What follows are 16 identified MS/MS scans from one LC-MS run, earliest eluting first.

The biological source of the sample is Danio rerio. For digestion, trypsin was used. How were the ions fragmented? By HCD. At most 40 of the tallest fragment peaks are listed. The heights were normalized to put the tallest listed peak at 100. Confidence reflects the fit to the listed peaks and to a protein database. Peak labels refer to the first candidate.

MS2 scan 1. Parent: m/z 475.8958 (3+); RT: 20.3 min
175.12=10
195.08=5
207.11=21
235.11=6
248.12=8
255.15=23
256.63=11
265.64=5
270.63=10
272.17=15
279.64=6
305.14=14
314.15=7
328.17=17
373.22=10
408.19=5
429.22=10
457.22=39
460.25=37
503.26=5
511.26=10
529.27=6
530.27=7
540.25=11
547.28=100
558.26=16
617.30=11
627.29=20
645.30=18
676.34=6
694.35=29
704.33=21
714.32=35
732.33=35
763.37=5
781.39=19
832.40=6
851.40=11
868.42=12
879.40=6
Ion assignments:
175.12  y1
272.17  y2
373.22  y3
460.25  y4
547.28  y5
694.35  y6
781.39  y7
868.42  y8
328.17  b3
457.22  b4
558.26  b5
279.64  b5^2+
645.30  b6
732.33  b7
879.40  b8
255.15  y2-NH3
529.27  y5-H2O
676.34  y6-H2O
763.37  y7-H2O
540.25  b5-H2O
270.63  b5-H2O^2+
627.29  b6-H2O
314.15  b6-H2O^2+
714.32  b7-H2O
429.22  a4
530.27  a5
617.30  a6
704.33  a7
851.40  a8
207.11  int. SF-CO
235.11  int. SF
Top hit: RGNETSSFSSTPR
Match confidence: confident
Share of listed intensity explained: 89%
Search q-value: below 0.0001

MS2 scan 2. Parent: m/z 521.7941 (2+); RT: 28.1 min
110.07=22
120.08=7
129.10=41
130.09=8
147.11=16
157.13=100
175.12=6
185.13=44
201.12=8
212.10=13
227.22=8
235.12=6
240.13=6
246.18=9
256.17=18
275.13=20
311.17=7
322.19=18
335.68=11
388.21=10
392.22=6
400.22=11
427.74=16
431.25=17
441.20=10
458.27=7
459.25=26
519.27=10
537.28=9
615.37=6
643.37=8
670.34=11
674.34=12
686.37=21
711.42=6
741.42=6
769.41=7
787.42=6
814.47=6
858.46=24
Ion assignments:
147.11  y1
246.18  y2
686.37  y6
814.47  y7
129.10  y1-H2O
130.09  y1-NH3
201.12  a2
Top hit: VEKPDIDVK
Match confidence: probable
Share of listed intensity explained: 18%
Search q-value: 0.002

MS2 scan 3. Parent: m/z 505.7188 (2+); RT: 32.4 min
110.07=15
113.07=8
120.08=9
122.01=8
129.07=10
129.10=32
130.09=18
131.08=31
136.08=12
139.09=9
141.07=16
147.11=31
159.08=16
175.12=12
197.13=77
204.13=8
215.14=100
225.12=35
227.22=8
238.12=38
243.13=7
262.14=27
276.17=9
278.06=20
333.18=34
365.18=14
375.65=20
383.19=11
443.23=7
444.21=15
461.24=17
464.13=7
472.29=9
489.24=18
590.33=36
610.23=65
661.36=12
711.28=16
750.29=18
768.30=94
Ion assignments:
147.11  y1
262.14  y2
333.18  y3
461.24  y4
610.23  y5
711.28  y6
768.30  y7
243.13  b2
129.10  y1-H2O
130.09  y1-NH3
443.23  y4-H2O
444.21  y4-NH3
750.29  y7-H2O
375.65  y7-H2O^2+
225.12  b2-H2O
383.19  b4-H2O
215.14  a2
131.08  int. GT-CO
141.07  int. GT-H2O
159.08  int. GT
278.06  int. C[+45.9877]Q
464.13  int. C[+45.9877]QAD
Top hit: ELGTC[+45.9877]QADK
Match confidence: probable

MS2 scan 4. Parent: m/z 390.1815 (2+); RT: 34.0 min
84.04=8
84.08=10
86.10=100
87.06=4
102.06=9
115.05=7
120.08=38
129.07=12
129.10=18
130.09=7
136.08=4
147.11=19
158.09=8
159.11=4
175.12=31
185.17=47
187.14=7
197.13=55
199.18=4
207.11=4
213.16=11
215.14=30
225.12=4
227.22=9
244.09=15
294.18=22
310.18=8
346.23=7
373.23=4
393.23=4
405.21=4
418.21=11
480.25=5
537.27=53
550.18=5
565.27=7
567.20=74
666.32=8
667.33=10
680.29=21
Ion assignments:
175.12  y1
418.21  y4
567.20  y5
680.29  y6
213.16  b2
158.09  y1-NH3
550.18  y5-NH3
185.17  a2
87.06  int. GG-CO
115.05  int. GG
244.09  int. GGE
84.04  E-H2O immonium
86.10  L/I immonium
102.06  E immonium
Top hit: VLC[+45.9877]GGER
Match confidence: probable

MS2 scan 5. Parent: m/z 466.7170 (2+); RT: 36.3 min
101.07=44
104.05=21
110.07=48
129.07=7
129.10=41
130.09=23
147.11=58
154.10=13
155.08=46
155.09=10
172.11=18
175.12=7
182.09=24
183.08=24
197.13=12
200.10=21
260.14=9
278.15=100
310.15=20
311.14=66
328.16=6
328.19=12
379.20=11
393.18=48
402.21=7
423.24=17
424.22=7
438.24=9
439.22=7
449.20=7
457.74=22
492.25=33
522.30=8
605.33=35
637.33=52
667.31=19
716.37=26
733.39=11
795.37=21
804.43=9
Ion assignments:
175.12  y1
667.31  y5
795.37  y6
402.21  y3-NH3
101.07  Q immonium
110.07  H immonium
Top hit: HQC[+45.9877]VPFR
Match confidence: probable

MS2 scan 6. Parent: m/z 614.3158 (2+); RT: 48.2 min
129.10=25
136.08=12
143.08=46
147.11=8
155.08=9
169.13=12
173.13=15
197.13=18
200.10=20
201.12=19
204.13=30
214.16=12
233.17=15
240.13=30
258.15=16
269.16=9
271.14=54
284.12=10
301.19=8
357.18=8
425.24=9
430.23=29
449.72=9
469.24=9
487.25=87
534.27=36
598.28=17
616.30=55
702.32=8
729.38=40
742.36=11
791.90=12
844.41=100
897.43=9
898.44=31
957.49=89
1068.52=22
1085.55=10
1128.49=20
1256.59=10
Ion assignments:
147.11  y1
204.13  y2
430.23  y4
487.25  y5
616.30  y6
729.38  y7
844.41  y8
957.49  y9
1085.55  y10
143.08  b2
271.14  b3
129.10  y1-H2O
469.24  y5-H2O
598.28  y6-H2O
1068.52  y10-NH3
534.27  y10-H2O^2+
155.08  int. GP
200.10  int. AQ
284.12  int. EGP
357.18  int. QLD
Top hit: AAQLDIEGPEGK
Match confidence: confident
Share of listed intensity explained: 71%
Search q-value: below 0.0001

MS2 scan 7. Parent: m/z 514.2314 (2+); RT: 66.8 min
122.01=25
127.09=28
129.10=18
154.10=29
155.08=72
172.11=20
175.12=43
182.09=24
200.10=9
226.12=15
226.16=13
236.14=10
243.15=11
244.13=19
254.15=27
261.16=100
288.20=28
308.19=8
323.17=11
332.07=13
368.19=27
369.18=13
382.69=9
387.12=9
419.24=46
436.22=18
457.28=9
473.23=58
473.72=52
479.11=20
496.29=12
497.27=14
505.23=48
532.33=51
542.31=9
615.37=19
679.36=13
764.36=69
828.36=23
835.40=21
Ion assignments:
175.12  y1
288.20  y2
419.24  y3
532.33  y4
679.36  y5
828.36  y6
200.10  b2
615.37  y5-CH4SO
764.36  y6-CH4SO
835.40  y7-CH4SO
182.09  b2-H2O
332.07  b3-NH3
479.11  b4-NH3
172.11  a2
505.23  p-H2O^2+
Top hit: QAC[+45.9877]M[+15.9949]LMIR
Match confidence: probable

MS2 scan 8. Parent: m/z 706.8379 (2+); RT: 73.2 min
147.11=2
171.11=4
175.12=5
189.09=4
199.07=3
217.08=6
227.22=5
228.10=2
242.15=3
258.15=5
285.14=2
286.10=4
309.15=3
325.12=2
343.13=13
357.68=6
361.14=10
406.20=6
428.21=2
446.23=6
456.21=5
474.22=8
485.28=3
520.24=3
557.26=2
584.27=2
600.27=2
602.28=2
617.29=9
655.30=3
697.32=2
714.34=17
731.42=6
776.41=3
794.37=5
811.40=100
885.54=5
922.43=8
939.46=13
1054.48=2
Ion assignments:
175.12  y1
520.24  y4
617.29  y5
714.34  y6
357.68  y6^2+
811.40  y7
406.20  y7^2+
939.46  y8
217.08  b2
361.14  b4
474.22  b5
602.28  b6
600.27  y5-NH3
697.32  y6-NH3
794.37  y7-NH3
922.43  y8-NH3
199.07  b2-H2O
286.10  b3-H2O
343.13  b4-H2O
456.21  b5-H2O
584.27  b6-H2O
189.09  a2
446.23  a5
171.11  int. GL
242.15  int. LQ
258.15  int. SGL
Top hit: DTSGLQPPPPVC[+45.9877]R
Match confidence: probable

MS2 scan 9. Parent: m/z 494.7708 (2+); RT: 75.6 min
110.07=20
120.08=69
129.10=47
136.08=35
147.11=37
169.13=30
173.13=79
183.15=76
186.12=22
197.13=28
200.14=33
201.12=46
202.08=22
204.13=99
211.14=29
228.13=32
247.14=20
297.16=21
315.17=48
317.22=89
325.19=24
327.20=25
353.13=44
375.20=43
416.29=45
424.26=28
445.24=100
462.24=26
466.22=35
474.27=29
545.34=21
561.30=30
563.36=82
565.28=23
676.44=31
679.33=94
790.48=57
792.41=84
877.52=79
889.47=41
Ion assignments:
147.11  y1
204.13  y2
353.13  y3
466.22  y4
565.28  y5
679.33  y6
792.41  y7
889.47  y8
445.24  y8^2+
197.13  b2
424.26  b4
129.10  y1-H2O
186.12  y2-H2O
169.13  a2
325.19  int. PLN
327.20  int. LNV
Top hit: VPLNVLC[+45.9877]GK
Match confidence: probable

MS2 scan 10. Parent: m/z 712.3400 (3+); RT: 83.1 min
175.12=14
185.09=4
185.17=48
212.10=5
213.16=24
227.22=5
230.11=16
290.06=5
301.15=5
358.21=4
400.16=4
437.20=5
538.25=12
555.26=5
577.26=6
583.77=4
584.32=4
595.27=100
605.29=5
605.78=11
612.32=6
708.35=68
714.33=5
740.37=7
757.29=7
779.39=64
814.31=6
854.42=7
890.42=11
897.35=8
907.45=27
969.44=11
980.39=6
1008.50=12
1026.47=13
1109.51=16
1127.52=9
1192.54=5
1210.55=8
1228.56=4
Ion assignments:
175.12  y1
437.20  y3
538.25  y4
595.27  y5
708.35  y6
779.39  y7
907.45  y8
1008.50  y9
213.16  b2
612.32  b5
740.37  b6
854.42  b7
969.44  b8
1026.47  b9
1127.52  b10
1228.56  b11
714.33  b13^2+
577.26  y5-H2O
890.42  y8-NH3
1109.51  b10-H2O
555.26  b10-H2O^2+
1210.55  b11-H2O
605.78  b11-H2O^2+
185.17  a2
584.32  a5
212.10  int. TQ-H2O
230.11  int. TQ
301.15  int. TQA
400.16  int. FDH
Top hit: LVFDHQNDGTTQALGTC[+45.9877]LR
Match confidence: probable

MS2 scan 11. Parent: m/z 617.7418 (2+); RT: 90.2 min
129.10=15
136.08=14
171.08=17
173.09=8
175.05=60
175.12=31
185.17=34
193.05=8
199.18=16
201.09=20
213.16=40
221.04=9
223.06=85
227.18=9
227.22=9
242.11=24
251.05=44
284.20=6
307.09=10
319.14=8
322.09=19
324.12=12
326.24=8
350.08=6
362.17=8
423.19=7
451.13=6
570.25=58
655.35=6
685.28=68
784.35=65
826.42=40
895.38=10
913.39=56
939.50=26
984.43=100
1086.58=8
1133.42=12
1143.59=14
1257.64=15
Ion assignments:
175.12  y1
324.12  y2
423.19  y3
570.25  y4
685.28  y5
784.35  y6
913.39  y7
984.43  y8
1133.42  y9
251.05  b2
322.09  b3
451.13  b4
307.09  y2-NH3
895.38  y7-H2O
223.06  a2
173.09  int. AE-CO
193.05  int. C[+45.9877]A-CO
201.09  int. AE
221.04  int. C[+45.9877]A
350.08  int. C[+45.9877]AE
362.17  int. VDF
Top hit: TC[+45.9877]AEVDFVC[+45.9877]R
Match confidence: probable

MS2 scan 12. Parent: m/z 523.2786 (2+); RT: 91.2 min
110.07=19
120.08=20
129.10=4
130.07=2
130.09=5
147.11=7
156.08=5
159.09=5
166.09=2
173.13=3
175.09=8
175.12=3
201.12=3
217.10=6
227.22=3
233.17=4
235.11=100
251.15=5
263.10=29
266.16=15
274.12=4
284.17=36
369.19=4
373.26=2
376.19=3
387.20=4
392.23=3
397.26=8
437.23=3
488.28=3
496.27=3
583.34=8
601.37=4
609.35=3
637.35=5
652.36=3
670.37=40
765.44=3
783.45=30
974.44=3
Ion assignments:
147.11  y1
284.17  y2
397.26  y3
583.34  y4
670.37  y5
783.45  y6
392.23  y6^2+
263.10  b2
376.19  b3
129.10  y1-H2O
130.09  y1-NH3
266.16  y2-H2O
652.36  y5-H2O
765.44  y6-H2O
235.11  a2
173.13  int. LS-CO
201.12  int. LS
251.15  int. IH
274.12  int. SW
369.19  int. LSW-H2O
387.20  int. LSW
437.23  int. WIH
110.07  H immonium
120.08  F immonium
159.09  W immonium
Top hit: DFLSWIHK
Match confidence: confident
Share of listed intensity explained: 87%
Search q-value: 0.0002

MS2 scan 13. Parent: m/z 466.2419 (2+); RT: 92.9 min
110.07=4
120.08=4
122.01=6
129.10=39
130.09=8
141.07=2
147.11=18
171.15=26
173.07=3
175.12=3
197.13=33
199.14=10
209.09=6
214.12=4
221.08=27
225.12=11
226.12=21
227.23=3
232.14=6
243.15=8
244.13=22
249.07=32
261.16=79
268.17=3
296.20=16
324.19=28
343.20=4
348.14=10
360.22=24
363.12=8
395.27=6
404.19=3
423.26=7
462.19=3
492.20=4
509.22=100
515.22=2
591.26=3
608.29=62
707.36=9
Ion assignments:
147.11  y1
261.16  y2
360.22  y3
509.22  y4
608.29  y5
707.36  y6
225.12  b2
324.19  b3
423.26  b4
129.10  y1-H2O
130.09  y1-NH3
243.15  y2-H2O
244.13  y2-NH3
343.20  y3-NH3
492.20  y4-NH3
591.26  y5-NH3
197.13  a2
296.20  a3
395.27  a4
171.15  int. VV-CO
199.14  int. VV
214.12  int. VN
221.08  int. VC[+45.9877]-CO
249.07  int. VC[+45.9877]
348.14  int. VVC[+45.9877]
363.12  int. C[+45.9877]VN
462.19  int. VC[+45.9877]VN
Top hit: [-17.0265]-QLVVC[+45.9877]VNK
Match confidence: probable

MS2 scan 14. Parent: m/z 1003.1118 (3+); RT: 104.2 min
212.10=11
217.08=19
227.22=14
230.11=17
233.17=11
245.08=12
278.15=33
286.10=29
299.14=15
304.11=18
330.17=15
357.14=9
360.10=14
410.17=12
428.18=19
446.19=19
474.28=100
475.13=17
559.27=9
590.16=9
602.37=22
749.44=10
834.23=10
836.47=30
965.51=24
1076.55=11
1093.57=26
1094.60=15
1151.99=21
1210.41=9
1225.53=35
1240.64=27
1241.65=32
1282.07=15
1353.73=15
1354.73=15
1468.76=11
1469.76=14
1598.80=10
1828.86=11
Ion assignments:
278.15  y2
474.28  y4
602.37  y5
749.44  y6
836.47  y7
965.51  y8
1093.57  y9
1240.64  y10
1353.73  y11
1468.76  y12
230.11  b3
446.19  b5
559.27  b6
1076.55  y9-NH3
212.10  b3-H2O
299.14  b4-H2O
428.18  b5-H2O
217.08  int. SE
245.08  int. DE
286.10  int. SSE-H2O
304.11  int. SSE
330.17  int. SEL
360.10  int. DDE
475.13  int. DDDE
1241.65  y10 13C
1354.73  y11 13C
1469.76  y12 13C
Top hit: AASSELFDDDEDDEDLFQESFKPVMK
Match confidence: confident
Share of listed intensity explained: 76%
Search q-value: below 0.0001

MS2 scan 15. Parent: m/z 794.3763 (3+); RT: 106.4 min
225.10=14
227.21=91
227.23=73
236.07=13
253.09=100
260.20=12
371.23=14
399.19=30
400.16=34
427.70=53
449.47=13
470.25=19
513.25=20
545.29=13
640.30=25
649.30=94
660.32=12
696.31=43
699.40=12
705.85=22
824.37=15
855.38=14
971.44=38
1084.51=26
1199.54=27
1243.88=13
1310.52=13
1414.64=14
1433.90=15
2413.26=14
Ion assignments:
260.20  y2
696.31  y6
824.37  y7
971.44  y8
1084.51  y9
1199.54  y10
1414.64  y12
253.09  b2
400.16  b3
513.25  b4
660.32  b5
399.19  b6^2+
427.70  b7^2+
649.30  b11^2+
705.85  b12^2+
371.23  y3-H2O
640.30  b11-H2O^2+
225.10  a2
545.29  int. HFLF
Top hit: DHFLFHGINTDLFQC[+45.9877]GTELK
Match confidence: probable

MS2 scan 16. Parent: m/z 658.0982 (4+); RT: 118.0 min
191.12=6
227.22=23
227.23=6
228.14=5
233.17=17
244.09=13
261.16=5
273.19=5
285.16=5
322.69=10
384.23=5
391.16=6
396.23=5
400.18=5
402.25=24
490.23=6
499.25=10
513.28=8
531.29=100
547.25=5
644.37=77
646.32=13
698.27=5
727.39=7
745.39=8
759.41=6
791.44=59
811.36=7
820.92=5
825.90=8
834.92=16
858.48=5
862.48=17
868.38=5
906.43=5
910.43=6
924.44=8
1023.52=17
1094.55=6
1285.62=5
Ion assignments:
402.25  y3
531.29  y4
644.37  y5
322.69  y5^2+
791.44  y6
396.23  y6^2+
862.48  y7
384.23  b4
499.25  b5
646.32  b6
745.39  b7
858.48  b8
834.92  b15^2+
513.28  y4-H2O
820.92  y14-H2O^2+
228.14  int. VQ
233.17  int. FI-CO
244.09  int. QD
261.16  int. FI
285.16  int. GVQ
391.16  int. QDF
400.18  int. GVQD
490.23  int. VQDF
Top hit: VGVQDFVLLENHTSEVAFIENLR
Match confidence: confident
Share of listed intensity explained: 76%
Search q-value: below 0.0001